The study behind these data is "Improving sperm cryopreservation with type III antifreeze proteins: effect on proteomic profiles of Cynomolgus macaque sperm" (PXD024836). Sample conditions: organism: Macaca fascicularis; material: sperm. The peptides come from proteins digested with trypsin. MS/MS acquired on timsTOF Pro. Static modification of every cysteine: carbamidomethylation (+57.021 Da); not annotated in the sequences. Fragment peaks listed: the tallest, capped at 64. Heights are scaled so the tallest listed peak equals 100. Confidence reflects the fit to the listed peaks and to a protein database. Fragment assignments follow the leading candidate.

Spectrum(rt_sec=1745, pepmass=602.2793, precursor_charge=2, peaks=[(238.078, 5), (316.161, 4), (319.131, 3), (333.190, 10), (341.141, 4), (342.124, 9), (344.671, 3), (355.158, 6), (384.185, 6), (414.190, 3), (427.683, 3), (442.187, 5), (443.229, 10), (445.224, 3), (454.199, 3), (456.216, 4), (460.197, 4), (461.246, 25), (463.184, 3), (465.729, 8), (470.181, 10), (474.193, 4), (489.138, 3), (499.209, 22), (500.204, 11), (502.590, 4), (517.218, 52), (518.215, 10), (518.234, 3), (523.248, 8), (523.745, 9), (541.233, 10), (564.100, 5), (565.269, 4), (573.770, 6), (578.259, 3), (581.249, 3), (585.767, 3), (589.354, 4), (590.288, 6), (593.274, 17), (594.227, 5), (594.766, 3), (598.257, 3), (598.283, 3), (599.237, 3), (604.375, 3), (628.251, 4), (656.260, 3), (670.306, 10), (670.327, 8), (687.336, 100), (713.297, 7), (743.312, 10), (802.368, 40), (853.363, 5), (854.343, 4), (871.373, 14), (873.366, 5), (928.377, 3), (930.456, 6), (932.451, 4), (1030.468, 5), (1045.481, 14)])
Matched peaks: 333.190 = y2 +WK; 461.246 = y3 +Q; 590.288 = y4 +E; 687.336 = y5 +P; 802.368 = y6 +D; 930.456 = y7 +K; 465.729 = y7++; 1045.481 = y8 +D; 523.248 = y8++; 573.770 = y9++ +T; 517.218 = b5; 743.312 = b7 +PE; 871.373 = b8 +Q; 316.161 = y2-NH3; 670.327 = y5-NH3; 565.269 = y9-NH3++; 384.185 = b4-H2O; 499.209 = b5-H2O; 500.204 = b5-NH3; 853.363 = b8-H2O; 854.343 = b8-NH3; 427.683 = b8-NH3++; 593.274 = parent-H2O++; 342.124 = int DPE; 355.158 = int PEQ; 460.197 = int TDKD; 470.181 = int DPEQ; 541.233 = int PEQW
Possible peptides:
1. GTDKDPEQWK, 0.99
PTMs: none; Theoretical neutral mass: 1202.5568 Da; Share of listed intensity explained: 73%; Backbone bonds with an ion: 8 of 9; Precursor neutral mass: 1202.544 Da; Specificity: one end was not made by the enzyme